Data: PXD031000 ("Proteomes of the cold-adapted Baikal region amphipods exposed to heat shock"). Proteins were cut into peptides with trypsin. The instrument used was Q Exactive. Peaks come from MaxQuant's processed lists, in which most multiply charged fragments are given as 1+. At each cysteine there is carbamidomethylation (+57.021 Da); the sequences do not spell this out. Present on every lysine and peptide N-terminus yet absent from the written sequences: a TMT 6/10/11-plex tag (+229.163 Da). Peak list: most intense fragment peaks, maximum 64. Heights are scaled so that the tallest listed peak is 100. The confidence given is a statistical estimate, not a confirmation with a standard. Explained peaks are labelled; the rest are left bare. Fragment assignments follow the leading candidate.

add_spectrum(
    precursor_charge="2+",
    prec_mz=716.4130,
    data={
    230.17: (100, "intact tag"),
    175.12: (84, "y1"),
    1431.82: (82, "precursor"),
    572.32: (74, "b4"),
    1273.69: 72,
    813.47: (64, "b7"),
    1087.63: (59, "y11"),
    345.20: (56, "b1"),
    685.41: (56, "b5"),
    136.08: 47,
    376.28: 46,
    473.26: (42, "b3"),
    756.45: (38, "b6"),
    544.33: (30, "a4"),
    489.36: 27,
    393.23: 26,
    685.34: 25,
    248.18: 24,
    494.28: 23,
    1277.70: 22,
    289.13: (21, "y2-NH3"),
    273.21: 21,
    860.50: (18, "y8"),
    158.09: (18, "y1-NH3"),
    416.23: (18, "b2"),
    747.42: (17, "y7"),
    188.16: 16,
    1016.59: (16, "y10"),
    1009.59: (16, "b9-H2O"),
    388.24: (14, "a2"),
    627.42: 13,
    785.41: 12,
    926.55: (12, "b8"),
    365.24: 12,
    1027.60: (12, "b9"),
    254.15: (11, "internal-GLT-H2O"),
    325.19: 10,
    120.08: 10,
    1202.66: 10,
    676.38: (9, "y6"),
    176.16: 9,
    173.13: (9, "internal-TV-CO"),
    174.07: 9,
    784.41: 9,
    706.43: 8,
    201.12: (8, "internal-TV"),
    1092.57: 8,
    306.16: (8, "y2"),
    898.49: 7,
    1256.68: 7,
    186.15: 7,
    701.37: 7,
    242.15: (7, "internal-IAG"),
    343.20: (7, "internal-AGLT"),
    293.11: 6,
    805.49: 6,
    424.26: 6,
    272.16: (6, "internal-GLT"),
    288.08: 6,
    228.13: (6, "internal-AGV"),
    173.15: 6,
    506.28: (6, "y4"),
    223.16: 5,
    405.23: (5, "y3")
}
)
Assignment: DAGVIAGLTVMR, 0.99
Modified residues: only the fixed ones; Formula: C59[13C]4H111N16[15N]O18S; Monoisotopic mass: 1430.8118 Da; Matched intensity: 64%; Backbone bonds with an ion: 11 of 11; Residues the ladder does not order: none